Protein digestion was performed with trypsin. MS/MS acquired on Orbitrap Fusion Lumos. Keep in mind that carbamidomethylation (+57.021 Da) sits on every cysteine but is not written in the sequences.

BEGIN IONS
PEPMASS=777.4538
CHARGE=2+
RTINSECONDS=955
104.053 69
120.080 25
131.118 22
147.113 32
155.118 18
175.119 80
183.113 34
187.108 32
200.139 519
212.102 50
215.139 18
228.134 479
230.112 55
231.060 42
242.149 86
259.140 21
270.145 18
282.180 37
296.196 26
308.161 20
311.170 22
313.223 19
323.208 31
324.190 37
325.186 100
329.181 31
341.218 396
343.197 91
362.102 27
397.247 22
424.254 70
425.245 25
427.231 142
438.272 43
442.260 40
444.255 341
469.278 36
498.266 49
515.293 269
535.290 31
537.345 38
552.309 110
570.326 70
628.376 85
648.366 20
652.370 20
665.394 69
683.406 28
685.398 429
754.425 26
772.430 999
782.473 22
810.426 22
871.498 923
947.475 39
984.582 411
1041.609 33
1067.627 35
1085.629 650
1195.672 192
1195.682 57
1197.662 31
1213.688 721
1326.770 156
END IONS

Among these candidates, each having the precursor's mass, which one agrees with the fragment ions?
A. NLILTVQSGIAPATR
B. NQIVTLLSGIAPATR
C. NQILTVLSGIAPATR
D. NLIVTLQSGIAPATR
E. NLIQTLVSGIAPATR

Answer: E, NLIQTLVSGIAPATR. The counts of b and y ions that match are 12 for A, 8 for B, 12 for C, 12 for D and 17 for E.

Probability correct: 0.99
Assignments: 175.12 -> y1; 187.11 -> int(VS); 200.14 -> a2; 212.10 -> int(QT-H2O); 215.14 -> int(TL); 228.13 -> b2; 230.11 -> int(QT); 242.15 -> int(IQ); 259.14 -> y2-NH3; 270.15 -> int(PAT); 282.18 -> int(IAP); 313.22 -> a3; 323.21 -> b3-H2O; 324.19 -> b3-NH3; 325.19 -> int(IQT-H2O); 329.18 -> int(SGIA); 341.22 -> b3; 343.20 -> int(IQT); 427.23 -> y4-NH3; 444.26 -> y4; 469.28 -> b4; 498.27 -> y5-NH3; 515.29 -> y5; 552.31 -> b5-H2O; 570.33 -> b5; 628.38 -> y6; 665.39 -> b6-H2O; 683.41 -> b6; 685.40 -> y7; 754.43 -> y8-H2O; 772.43 -> y8; 782.47 -> b7; 871.50 -> y9; 984.58 -> y10; 1067.63 -> y11-H2O; 1085.63 -> y11; 1195.68 -> y12-H2O; 1213.69 -> y12; 1326.77 -> y13